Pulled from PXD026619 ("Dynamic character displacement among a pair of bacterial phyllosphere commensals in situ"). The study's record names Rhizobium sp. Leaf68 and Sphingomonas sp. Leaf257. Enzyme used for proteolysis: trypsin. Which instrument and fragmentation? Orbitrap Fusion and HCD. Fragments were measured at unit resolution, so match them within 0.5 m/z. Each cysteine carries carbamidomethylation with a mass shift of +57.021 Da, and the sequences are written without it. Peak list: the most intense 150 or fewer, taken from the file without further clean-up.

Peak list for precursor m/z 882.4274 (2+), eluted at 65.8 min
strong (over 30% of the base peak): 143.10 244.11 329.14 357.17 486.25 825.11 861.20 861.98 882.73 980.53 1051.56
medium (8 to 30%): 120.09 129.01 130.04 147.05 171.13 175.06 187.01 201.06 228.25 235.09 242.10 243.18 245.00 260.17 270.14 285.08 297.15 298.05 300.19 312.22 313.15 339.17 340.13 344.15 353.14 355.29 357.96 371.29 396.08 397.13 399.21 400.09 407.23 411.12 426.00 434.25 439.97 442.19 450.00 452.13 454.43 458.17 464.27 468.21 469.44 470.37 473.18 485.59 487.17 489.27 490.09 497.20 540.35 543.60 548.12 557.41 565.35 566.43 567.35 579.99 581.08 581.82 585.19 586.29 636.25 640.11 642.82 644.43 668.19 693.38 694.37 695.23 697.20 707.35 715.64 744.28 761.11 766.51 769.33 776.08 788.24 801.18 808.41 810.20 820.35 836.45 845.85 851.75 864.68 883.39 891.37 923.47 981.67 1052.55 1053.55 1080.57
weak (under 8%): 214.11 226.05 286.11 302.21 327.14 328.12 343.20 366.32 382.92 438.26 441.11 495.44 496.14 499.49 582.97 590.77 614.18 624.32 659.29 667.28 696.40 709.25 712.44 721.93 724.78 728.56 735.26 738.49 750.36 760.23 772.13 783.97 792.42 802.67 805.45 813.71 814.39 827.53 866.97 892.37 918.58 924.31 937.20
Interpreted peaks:
- 147.05: y1 +K
- 260.17: y2 +I
- 407.23: y3 +F
- 464.27: y4 +G
- 565.35: y5 +T
- 693.38: y7 +GA
- 808.41: y8 +D
- 923.47: y9 +D
- 980.53: y10 +G
- 1051.56: y11 +A
- 825.11: y17++
- 187.01: b2 +DA
- 244.11: b3 +G
- 357.17: b4 +L
- 486.25: b5 +E
- 585.19: b6 +V
- 226.05: b3-H2O
- 339.17: b4-H2O
- 468.21: b5-H2O
- 567.35: b6-H2O
- 329.14: a4
- 120.09: immonium F
- 487.17: b5 isotope
- 694.37: y7 isotope
- 924.31: y9 isotope
- 981.67: y10 isotope
- 1052.55: y11 isotope
Proposed sequence: DAGLEVQAGDDGATGFIK
ID confidence: confident, 99%
Other possibilities: none in contention
PTMs: none
Chemical formula: C75H118N20O29
Precursor error: +1.6 ppm
Bond coverage: 16 of 17
Observed mass: 1762.840 Da
Order not fixed by the main ion series: G12-A13